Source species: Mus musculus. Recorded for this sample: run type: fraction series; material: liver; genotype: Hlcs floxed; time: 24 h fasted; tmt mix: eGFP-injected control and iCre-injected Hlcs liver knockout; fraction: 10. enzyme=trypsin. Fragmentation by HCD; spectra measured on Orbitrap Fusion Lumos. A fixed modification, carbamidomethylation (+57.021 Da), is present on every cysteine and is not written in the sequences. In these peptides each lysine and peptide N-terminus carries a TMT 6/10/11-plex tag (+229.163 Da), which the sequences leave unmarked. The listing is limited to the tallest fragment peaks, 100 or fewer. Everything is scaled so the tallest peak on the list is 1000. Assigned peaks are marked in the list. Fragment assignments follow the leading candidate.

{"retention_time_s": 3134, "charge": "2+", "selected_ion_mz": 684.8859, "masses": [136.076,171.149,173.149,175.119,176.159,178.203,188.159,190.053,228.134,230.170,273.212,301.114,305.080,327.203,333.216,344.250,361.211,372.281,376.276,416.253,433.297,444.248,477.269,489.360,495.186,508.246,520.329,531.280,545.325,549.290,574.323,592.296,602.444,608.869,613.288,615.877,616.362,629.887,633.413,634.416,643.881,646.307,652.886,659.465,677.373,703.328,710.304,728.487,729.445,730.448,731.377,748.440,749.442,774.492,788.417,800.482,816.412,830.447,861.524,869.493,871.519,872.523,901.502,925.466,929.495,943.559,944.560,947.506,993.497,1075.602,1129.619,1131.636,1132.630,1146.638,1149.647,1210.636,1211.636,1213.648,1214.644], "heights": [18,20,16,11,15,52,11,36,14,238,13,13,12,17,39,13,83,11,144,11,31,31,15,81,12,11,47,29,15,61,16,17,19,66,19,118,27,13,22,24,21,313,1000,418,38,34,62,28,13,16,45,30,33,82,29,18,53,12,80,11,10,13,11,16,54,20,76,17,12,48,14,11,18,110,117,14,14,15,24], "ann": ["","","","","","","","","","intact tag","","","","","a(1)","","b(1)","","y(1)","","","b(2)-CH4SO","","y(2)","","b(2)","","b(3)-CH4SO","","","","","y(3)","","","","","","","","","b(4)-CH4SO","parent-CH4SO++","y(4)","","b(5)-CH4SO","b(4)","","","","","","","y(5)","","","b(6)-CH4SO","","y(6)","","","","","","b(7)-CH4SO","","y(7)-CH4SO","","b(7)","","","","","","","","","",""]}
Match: MM(+15.99)SN(+0.98)GILK, 95%
Elemental formula: C53[13C]8H107N11[15N]2O17S2
Monoisotopic mass: 1367.7558 Da
Matched intensity: 65%
Bond coverage: 7 of 7
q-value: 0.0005
Observed mass: 1367.757 Da